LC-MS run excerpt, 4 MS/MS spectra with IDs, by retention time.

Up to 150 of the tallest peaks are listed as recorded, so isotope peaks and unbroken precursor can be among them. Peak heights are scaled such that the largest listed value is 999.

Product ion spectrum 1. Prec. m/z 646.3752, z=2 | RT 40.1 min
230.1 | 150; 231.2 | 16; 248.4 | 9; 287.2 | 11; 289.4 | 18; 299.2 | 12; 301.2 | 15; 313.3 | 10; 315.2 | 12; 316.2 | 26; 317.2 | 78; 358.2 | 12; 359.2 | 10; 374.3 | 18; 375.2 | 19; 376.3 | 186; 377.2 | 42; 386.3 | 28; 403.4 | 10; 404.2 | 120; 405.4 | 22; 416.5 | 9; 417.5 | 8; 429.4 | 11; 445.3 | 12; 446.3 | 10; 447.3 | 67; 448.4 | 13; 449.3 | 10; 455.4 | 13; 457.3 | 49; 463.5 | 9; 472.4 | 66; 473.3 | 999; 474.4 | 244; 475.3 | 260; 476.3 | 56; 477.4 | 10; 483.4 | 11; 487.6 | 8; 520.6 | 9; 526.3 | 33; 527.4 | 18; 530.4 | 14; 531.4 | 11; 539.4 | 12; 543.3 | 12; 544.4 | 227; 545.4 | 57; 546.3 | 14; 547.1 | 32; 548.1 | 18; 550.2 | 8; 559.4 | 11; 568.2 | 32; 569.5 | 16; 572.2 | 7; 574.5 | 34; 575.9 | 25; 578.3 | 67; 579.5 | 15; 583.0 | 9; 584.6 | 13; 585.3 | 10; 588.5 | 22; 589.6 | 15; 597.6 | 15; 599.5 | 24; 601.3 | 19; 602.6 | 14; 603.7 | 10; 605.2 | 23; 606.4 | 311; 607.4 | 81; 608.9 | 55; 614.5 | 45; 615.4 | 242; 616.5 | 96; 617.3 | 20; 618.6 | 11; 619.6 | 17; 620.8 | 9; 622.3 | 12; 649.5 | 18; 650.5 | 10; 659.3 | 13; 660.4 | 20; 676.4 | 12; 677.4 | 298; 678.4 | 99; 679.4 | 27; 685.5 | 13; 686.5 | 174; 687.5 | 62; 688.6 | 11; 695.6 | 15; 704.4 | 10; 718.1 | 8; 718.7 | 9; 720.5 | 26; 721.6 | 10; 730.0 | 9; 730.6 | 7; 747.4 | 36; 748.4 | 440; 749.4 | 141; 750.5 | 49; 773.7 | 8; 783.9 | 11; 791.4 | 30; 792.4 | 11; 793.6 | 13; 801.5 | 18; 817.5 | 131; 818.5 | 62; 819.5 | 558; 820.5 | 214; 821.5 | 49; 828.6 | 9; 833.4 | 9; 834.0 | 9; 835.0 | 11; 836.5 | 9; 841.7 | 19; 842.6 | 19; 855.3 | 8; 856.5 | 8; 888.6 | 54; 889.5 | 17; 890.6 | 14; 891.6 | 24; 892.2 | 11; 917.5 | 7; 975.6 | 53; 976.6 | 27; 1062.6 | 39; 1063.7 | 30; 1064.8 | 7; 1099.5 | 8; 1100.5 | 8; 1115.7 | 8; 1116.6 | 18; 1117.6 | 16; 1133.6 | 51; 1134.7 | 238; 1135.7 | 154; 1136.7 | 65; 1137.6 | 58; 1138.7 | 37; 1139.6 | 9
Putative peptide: [TMT6plex]-SSAMAAAPK[TMT6plex] (prob. 0.99)
Backbone bonds with an ion: 7 of 8
Organism: Pelagomonas calceolata
Annotation: y2 at 473.3, b7 at 819.5, b6 at 748.4, b4 at 606.4, b5 at 677.4, b3 at 475.3, y2 iso1 at 474.4, y4 at 615.4, y3 at 544.4, b7 iso1 at 820.5, y1 or a2 at 376.3, y5 at 686.5, b6 iso1 at 749.4, y6 at 817.5, b2 at 404.2, b5 iso1 at 678.4, y4 iso1 at 616.5, b4 iso1 at 607.4, b1 at 317.2, a3 at 447.3, a4 at 578.3, y6 iso1 at 818.5, y5 iso1 at 687.5, y3 iso1 at 545.4, b3 iso1 at 476.3, y7 at 888.6, y8 at 975.6, b3-H2O at 457.3, y3-H2O at 526.3, a7 at 791.4, b2-H2O at 386.3, y8 iso1 at 976.6, b2 iso1 at 405.4, y7 iso1 at 889.5

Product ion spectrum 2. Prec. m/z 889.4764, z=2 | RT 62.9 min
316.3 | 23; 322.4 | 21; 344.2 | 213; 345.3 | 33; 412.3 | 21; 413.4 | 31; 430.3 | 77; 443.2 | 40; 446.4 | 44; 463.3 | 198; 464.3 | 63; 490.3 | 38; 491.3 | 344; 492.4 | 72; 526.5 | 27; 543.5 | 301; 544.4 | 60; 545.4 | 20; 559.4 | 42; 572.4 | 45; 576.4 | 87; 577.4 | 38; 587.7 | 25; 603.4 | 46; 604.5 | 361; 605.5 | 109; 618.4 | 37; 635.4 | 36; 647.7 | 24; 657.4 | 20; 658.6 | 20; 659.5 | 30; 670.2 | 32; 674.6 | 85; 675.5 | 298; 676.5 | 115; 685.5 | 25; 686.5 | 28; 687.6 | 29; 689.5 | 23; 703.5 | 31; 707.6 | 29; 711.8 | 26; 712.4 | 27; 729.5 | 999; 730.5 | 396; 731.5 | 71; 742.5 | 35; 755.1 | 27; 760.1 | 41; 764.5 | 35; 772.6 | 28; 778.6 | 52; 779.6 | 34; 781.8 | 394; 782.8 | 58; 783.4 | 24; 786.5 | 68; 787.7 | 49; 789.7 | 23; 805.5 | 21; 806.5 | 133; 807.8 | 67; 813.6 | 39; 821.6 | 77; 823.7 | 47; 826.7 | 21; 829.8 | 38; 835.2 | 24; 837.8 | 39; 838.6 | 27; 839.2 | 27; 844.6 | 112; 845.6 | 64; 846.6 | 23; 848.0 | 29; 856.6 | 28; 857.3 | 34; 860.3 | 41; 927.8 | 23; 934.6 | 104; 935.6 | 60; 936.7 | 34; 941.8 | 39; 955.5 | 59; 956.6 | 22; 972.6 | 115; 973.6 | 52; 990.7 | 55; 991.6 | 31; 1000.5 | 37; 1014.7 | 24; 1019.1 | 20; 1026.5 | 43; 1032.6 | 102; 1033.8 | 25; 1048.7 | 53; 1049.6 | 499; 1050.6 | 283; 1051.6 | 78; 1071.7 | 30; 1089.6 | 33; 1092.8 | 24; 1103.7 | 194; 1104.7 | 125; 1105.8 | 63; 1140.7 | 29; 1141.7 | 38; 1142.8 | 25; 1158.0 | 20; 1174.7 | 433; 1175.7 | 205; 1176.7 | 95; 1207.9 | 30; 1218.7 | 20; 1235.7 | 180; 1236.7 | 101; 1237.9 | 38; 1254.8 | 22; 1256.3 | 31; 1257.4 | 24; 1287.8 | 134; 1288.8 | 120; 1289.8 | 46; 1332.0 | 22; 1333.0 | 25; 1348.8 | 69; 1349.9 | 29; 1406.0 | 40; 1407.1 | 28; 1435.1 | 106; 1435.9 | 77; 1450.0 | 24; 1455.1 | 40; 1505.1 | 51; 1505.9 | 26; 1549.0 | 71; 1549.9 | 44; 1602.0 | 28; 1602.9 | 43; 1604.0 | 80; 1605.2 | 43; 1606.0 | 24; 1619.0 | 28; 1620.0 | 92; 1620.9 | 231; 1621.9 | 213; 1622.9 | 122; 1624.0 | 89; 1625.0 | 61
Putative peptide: [TMT6plex]-NFIAMQDGEIGVVR (prob. 0.99)
Backbone bonds with an ion: 10 of 13
Organism: Pelagomonas calceolata
Annotation: y7 at 729.5, b7 at 1049.6, y11 at 1174.7, y7 iso1 at 730.5, b3 at 604.5, b2 at 491.3, y5 at 543.5, b4 at 675.5, b7 iso1 at 1050.6, b1 at 344.2, y11 iso1 at 1175.7, a2 at 463.3, y10 at 1103.7, b9 at 1235.7, y12 at 1287.8, b5 at 806.5, y10 iso1 at 1104.7, y12 iso1 at 1288.8, b4 iso1 at 676.5, y9 at 972.6, y8 at 844.6, b3 iso1 at 605.5, b6 at 934.6, b7-NH3 at 1032.6, b9 iso1 at 1236.7, a3 at 576.4, b13 at 1604.0, y4 at 430.3, b2 iso1 at 492.4, b10 at 1348.8, y8 iso1 at 845.6, y5 iso1 at 544.4, b6 iso1 at 935.6, a5 at 778.6, y9 iso1 at 973.6, b8-NH3 at 1089.6, y4-NH3 at 413.4, b10 iso1 at 1349.9, a1 at 316.3, b4-H2O at 657.4, b9-NH3 at 1218.7

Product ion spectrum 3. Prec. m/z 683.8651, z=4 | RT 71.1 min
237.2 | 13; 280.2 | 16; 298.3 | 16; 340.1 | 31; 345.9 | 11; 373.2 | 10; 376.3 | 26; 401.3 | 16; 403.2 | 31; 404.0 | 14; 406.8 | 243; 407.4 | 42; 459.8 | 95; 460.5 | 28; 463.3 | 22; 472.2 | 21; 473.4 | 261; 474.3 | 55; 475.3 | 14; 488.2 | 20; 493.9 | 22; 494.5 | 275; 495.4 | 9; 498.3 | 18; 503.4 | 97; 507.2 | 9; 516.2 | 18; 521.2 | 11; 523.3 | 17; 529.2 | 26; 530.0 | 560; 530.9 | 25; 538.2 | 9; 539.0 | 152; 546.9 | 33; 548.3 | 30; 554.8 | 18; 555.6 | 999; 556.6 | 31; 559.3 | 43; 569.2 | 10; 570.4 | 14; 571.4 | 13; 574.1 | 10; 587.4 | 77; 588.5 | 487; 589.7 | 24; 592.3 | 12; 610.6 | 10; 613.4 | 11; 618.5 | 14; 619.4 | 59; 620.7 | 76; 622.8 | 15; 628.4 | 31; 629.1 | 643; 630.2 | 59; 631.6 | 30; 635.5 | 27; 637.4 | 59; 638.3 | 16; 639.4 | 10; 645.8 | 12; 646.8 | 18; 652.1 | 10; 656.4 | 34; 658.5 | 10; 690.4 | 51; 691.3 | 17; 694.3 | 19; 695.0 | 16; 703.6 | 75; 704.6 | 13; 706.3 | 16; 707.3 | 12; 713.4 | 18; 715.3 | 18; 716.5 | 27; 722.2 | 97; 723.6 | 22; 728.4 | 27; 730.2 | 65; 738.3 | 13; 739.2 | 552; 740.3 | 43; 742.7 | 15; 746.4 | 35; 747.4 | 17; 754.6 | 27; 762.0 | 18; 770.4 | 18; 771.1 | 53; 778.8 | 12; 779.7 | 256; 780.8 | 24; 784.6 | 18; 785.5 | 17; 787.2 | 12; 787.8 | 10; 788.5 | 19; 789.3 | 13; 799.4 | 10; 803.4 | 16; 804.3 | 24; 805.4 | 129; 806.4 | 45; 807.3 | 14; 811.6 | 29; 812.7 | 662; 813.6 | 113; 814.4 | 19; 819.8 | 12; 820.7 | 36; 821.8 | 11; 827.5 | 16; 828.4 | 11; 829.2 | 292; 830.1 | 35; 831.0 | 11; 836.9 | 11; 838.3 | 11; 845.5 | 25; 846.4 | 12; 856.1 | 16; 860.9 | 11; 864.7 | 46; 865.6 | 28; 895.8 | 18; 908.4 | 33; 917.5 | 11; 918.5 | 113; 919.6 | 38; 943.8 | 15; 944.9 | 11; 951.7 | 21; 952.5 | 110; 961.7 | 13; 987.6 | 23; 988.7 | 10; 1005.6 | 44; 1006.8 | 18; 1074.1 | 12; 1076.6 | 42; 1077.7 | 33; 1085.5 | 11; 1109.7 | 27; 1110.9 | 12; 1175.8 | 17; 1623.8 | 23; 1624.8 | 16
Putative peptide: [TMT6plex]-GFNAADLSAVDDAFPSLPGANPK[TMT6plex] (prob. 0.99)
Backbone bonds with an ion: 17 of 22
Annotation: y9++ at 555.6, b14++ or y6 at 812.7, y10++ at 629.1, b13++ at 739.2, b10++ at 588.5, y14++ at 829.2, y2 at 473.4, y13++ at 779.7, y6++ at 406.8, b9++ at 539.0, b6 at 805.4, b7 at 918.5, b8++ at 503.4, y12++ at 722.2, b7++ at 459.8, y3 at 587.4, b12++ at 703.6, b4 at 619.4, y2 iso1 at 474.3, b5 at 690.4, y15++ at 864.7, b6 iso1 at 806.4, b8 at 1005.6, b9 at 1076.6, b7 iso1 at 919.6, b9 iso1 at 1077.7, b3 at 548.3, y9 at 1109.7, y1 at 376.3, b8-H2O at 987.6, b14 at 1623.8, y7++ at 463.3, b5 iso1 at 691.3, b14 iso1 at 1624.8, b8-H2O iso1 at 988.7

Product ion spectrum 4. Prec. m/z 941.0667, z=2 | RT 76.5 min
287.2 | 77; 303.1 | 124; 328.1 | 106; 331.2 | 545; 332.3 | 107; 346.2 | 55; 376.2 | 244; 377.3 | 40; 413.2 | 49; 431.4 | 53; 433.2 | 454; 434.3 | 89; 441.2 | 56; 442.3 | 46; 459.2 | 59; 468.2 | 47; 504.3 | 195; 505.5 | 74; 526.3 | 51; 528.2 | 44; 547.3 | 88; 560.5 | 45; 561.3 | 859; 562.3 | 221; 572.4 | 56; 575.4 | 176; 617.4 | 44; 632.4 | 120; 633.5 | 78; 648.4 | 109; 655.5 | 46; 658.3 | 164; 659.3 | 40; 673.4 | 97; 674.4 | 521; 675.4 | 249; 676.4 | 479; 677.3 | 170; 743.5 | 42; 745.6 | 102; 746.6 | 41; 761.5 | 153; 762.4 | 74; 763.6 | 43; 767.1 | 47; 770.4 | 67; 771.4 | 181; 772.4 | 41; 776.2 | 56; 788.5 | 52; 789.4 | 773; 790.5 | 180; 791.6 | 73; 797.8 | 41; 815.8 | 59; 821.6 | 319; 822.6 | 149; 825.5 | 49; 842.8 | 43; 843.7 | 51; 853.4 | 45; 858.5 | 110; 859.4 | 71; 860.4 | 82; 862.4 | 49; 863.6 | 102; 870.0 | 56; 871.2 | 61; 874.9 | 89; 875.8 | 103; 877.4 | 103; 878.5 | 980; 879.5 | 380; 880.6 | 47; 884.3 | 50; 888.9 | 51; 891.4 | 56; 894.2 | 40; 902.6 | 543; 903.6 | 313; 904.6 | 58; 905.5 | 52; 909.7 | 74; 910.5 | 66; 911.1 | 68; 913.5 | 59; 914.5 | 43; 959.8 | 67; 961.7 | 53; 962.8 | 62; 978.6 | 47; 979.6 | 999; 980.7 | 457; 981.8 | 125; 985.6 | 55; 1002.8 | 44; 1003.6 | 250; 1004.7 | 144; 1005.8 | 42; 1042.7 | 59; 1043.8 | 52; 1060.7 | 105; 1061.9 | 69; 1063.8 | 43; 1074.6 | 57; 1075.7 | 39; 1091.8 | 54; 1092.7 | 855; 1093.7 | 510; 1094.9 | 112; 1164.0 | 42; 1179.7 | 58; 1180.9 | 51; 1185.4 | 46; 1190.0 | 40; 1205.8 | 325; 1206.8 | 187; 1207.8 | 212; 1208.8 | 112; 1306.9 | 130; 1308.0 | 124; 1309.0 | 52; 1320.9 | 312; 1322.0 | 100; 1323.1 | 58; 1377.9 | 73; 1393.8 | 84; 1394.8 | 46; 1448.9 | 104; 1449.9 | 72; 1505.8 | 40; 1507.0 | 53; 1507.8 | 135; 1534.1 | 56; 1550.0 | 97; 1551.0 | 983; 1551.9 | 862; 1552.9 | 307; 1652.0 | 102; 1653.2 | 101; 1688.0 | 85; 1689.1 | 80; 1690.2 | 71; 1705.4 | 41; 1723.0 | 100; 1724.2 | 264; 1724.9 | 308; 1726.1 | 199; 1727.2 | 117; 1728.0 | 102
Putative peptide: [TMT6plex]-TPFTIITGFLGAGK[TMT6plex] (prob. 0.99)
Backbone bonds with an ion: 12 of 13
Annotation: y8 at 979.6, y13 at 1551.0, y7 at 878.5, y13 iso1 at 1551.9, y4 at 561.3, y9 at 1092.7, b5 at 789.4, b1 at 331.2, b6 at 902.6, y5 at 674.4, y9 iso1 at 1093.7, b4 at 676.4, y8 iso1 at 980.7, y2 at 433.2, y7 iso1 at 879.5, y10 at 1205.8, y6 at 821.6, b6 iso1 at 903.6, b10 at 1320.9, b7 at 1003.6, y5 iso1 at 675.4, y1 at 376.2, y4 iso1 at 562.3, b9 at 1207.8, y3 at 504.3, y10 iso1 at 1206.8, b5-H2O at 771.4, b5 iso1 at 790.5, b3 at 575.4, b4 iso1 at 677.3, b4-H2O at 658.3, a5 at 761.5, y6 iso1 at 822.6, b7 iso1 at 1004.7, y11 at 1306.9, y11 iso1 at 1308.0, b9 iso1 at 1208.8, a4 at 648.4, b8 at 1060.7, b12 at 1448.9, b10 iso1 at 1322.0, y2 iso1 at 434.3, a3 at 547.3, y3 iso1 at 505.5, b11 at 1377.9, b12 iso1 at 1449.9, b8 iso1 at 1061.9, a9 at 1179.7, y9-H2O at 1074.6, b7-H2O at 985.6, y8-H2O at 961.7, b5-H2O iso1 at 772.4, b4-H2O iso1 at 659.3, b13 at 1505.8, y1 iso1 at 377.3

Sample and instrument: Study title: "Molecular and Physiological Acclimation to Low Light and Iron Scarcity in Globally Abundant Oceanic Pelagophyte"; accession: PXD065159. The sample was prepared from Pelagomonas calceolata. The sample: strain: CCMP1756; material: cells; medium: Aquil synthetic seawater; mixed conditions: iron replete, deplete and resupply at high and low light, day and night, plus pooled reference; fraction: 10. enzyme=trypsin. The peptide ions were fragmented by CID; the mass spectrometer was LTQ Orbitrap Velos. MS2 resolution: low (0.5 m/z tolerance).